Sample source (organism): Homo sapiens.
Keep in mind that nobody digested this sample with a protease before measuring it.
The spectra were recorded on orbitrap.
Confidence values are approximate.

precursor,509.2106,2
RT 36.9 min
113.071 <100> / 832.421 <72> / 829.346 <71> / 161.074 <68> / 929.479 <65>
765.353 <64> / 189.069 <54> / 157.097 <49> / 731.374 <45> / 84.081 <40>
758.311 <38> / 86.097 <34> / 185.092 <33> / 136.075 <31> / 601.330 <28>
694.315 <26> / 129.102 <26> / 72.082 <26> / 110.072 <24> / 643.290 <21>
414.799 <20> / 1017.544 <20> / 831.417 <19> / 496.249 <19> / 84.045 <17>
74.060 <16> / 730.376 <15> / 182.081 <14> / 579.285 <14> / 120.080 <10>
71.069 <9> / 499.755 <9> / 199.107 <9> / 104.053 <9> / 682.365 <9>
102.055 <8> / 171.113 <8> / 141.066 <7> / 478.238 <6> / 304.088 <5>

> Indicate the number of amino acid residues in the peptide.
Length: 9 residues.

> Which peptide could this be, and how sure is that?
#1 GMADM(+15.99)TRGY - confident, 99%

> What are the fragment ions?
T immonium (74.06), M immonium (104.05), Y immonium (136.08), a2 (161.07), y1 (182.08), b2 (189.07), y4-H2O (478.24), y4 (496.25), y5-CH4SO (579.29), y5 (643.29), y6-CH4SO (694.32), y6 (758.31), y7-CH4SO (765.35), y7 (829.35)

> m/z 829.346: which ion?
The identity of the m/z 829.346 peak is y7: the last 7 residues (ADMTRGY), charge 1+.

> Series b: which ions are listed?
b2.